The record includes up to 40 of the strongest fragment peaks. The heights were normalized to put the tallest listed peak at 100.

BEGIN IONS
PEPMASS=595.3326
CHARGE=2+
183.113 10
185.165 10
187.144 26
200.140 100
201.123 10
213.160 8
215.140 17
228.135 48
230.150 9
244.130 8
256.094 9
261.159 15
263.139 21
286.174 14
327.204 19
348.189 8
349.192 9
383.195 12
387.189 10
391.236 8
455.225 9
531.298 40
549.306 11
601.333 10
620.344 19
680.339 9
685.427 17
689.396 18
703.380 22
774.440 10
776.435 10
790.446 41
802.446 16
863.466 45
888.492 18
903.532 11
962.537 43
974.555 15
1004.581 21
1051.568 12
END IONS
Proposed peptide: NIVSGVAGTKPF, probability 99%
Modified residues: none
Elemental formula: C54H88N14O16
Calculated mass: 1188.6503 Da
Mass error: +0.3 ppm
Intensity explained: 52%
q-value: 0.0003
Protein match: Ceramide-binding protein SVF1 (SVF1, Q05515)
Cleavage: one end was not made by the enzyme
Residues whose order the peaks leave open: N1-I2, G5-V6, G8-T9, P11-F12
Peak assignments: int(IV-CO) at 185.165, a2 at 200.140, int(IV) at 213.160, b2 at 228.135, int(TK) at 230.150, int(VSG) at 244.130, y2 at 263.139, b3 at 327.204, y3 at 391.236, y5-H2O at 531.298, y5 at 549.306, y6 at 620.344, y8 at 776.435, y9 at 863.466, y10 at 962.537

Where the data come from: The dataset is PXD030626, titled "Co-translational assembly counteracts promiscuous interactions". Species of origin: Saccharomyces cerevisiae. The sample: material: affinity pull-down eluate. Enzyme used for proteolysis: trypsin. Mass spectrometer used: Orbitrap Fusion Lumos. Fragment m/z values are singly charged equivalents where a charge could be assigned, and as recorded otherwise.